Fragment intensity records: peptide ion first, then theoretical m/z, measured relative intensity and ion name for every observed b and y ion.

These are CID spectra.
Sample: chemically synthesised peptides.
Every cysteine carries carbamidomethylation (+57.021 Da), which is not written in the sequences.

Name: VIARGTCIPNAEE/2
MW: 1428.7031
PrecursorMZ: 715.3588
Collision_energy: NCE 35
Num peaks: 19
277.103 1 y2
299.687 1 b6(2+)
440.298 2 b4
497.319 1 b5
541.792 5 b10(2+)
559.236 70 y5
577.311 7 b11(2+)
598.367 5 b6
609.283 5 y11(2+)
641.832 23 b12(2+)
672.320 7 y6
758.398 8 b7
832.351 2 y7
871.482 100 b8
968.535 1 b9
990.420 2 y9
1082.578 4 b10
1153.615 9 b11
1217.558 2 y11

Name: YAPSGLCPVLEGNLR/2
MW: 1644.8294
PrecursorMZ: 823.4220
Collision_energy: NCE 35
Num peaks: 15
459.267 3 y4
588.310 3 y5
589.298 4 b6
701.394 2 y6
706.372 100 y13(2+)
741.890 2 y14(2+)
749.329 6 b7
897.515 15 y8
945.450 2 b9
1057.546 11 y9
1058.534 6 b10
1170.630 2 y10
1187.577 2 b11
1227.651 3 y11
1411.736 1 y13

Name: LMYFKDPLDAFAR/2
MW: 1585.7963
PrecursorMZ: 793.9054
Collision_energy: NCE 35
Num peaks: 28
245.132 5 b2
246.156 2 y2
346.690 3 y6(2+)
393.224 3 y3
408.195 18 b3
448.223 2 b7(2+)
464.262 83 y4
516.777 9 y9(2+)
555.264 12 b4
562.278 2 b9(2+)
579.289 8 y5
590.311 13 y10(2+)
671.843 66 y11(2+)
683.359 7 b5
692.373 5 y6
706.850 2 b12(2+)
737.363 16 y12(2+)
789.425 23 y7
798.385 3 b6
904.452 100 y8
1008.522 4 b8
1032.547 46 y9
1123.549 28 b9
1179.616 26 y10
1194.586 2 b10
1341.655 2 b11
1342.679 12 y11
1412.692 3 b12

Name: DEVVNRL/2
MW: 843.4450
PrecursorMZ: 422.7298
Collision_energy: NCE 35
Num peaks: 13
132.102 4 y1
245.077 75 b2
288.203 2 y2
300.695 5 y5(2+)
344.145 58 b3
357.182 22 b6(2+)
365.216 3 y6(2+)
402.246 35 y3
443.214 19 b4
501.314 100 y4
557.257 1 b5
600.383 79 y5
713.358 13 b6

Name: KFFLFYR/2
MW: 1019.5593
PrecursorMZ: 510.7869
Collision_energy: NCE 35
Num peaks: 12
175.119 2 y1
276.171 8 b2
338.182 4 y2
423.239 3 b3
446.739 1 y6(2+)
485.251 15 y3
536.323 4 b4
598.335 17 y4
683.392 2 b5
745.403 73 y5
846.455 2 b6
892.472 100 y6

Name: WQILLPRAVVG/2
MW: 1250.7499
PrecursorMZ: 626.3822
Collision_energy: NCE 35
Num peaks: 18
299.687 2 y6(2+)
315.145 44 b2
428.229 31 b3
454.279 1 b7(2+)
489.798 4 b8(2+)
501.314 1 y5
533.343 4 y10(2+)
539.332 47 b9(2+)
541.313 25 b4
588.866 63 b10(2+)
598.367 100 y6
654.397 40 b5
711.451 29 y7
824.535 59 y8
907.551 1 b7
937.619 75 y9
978.588 1 b8
1077.657 14 b9

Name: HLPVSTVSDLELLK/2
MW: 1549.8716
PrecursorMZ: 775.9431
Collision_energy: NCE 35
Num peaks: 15
251.150 17 b2
615.408 3 y5
650.872 6 y12(2+)
707.414 7 y13(2+)
734.420 2 b7
817.467 3 y7
916.535 1 y8
936.479 2 b9
1017.583 2 y9
1104.615 3 y10
1178.605 1 b11
1291.689 1 b12
1300.736 100 y12
1404.773 1 b13
1413.820 1 y13

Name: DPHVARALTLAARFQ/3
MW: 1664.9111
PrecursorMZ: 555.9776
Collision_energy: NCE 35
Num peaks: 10
481.264 50 b9(2+)
521.283 75 y4
537.806 75 b10(2+)
573.841 75 y10(2+)
592.320 100 y5
609.359 100 y11(2+)
658.893 100 y12(2+)
705.404 25 y6
727.423 50 y13(2+)
806.452 50 y7

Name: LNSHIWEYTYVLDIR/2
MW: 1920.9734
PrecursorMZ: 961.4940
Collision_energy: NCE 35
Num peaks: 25
288.203 14 y2
403.230 4 y3
452.225 11 b4
516.314 6 y4
565.309 28 b5
615.382 7 y5
751.389 12 b6
778.446 12 y6
804.414 15 y12(2+)
847.930 18 y13(2+)
879.493 18 y7
880.431 21 b7
904.952 3 y14(2+)
1042.557 30 y8
1043.495 23 b8
1144.542 6 b9
1171.599 30 y9
1307.605 6 b10
1357.679 100 y10
1406.674 11 b11
1470.763 21 y11
1519.758 5 b12
1607.822 2 y12
1634.785 19 b13
1747.869 2 b14

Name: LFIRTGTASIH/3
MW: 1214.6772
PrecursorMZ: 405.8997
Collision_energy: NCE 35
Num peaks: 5
261.160 11 b2
421.728 2 y8(2+)
427.230 1 y4
478.270 100 y9(2+)
551.804 16 y10(2+)

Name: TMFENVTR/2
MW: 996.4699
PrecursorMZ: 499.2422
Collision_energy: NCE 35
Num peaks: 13
175.119 2 y1
233.095 21 b2
276.167 7 y2
375.235 3 y3
380.164 5 b3
383.198 12 y6(2+)
448.718 3 y7(2+)
489.278 9 y4
509.206 2 b4
618.321 15 y5
722.318 2 b6
765.389 100 y6
823.365 2 b7

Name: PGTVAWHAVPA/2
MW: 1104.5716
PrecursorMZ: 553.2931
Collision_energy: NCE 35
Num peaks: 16
187.108 31 y2
286.176 1 y3
355.198 2 b4
410.709 5 b8(2+)
426.235 2 b5
460.243 8 b9(2+)
476.256 2 y9(2+)
494.272 7 y5
504.767 5 y10(2+)
508.769 6 b10(2+)
612.314 5 b6
680.352 2 y6
749.373 4 b7
751.389 4 y7
820.410 3 b8
919.478 100 b9

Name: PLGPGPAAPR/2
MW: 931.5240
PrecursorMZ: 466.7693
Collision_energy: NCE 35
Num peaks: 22
175.119 4 y1
211.144 21 b2
256.153 5 y5(2+)
268.166 21 b3
272.172 9 y2
284.664 7 y6(2+)
333.190 12 y7(2+)
343.209 5 y3
361.701 40 y8(2+)
365.218 3 b4
414.246 11 y4
418.243 14 y9(2+)
422.240 15 b5
511.299 14 y5
519.293 2 b6
568.320 9 y6
590.330 8 b7
661.367 8 b8
665.373 38 y7
722.394 100 y8
758.420 2 b9
835.478 8 y9

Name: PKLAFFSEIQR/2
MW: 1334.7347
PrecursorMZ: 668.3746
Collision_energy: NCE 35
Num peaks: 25
226.155 19 b2
303.178 3 y2
339.239 24 b3
390.206 4 y6(2+)
410.276 20 b4
416.262 11 y3
460.747 3 b8(2+)
463.740 1 y7(2+)
499.259 1 y8(2+)
517.289 2 b9(2+)
545.304 7 y4
557.345 24 b5
581.319 2 b10(2+)
619.848 36 y10(2+)
632.336 45 y5
704.413 16 b6
779.405 56 y6
791.445 8 b7
920.488 8 b8
926.473 74 y7
997.510 71 y8
1033.572 9 b9
1110.594 100 y9
1161.630 10 b10
1238.689 2 y10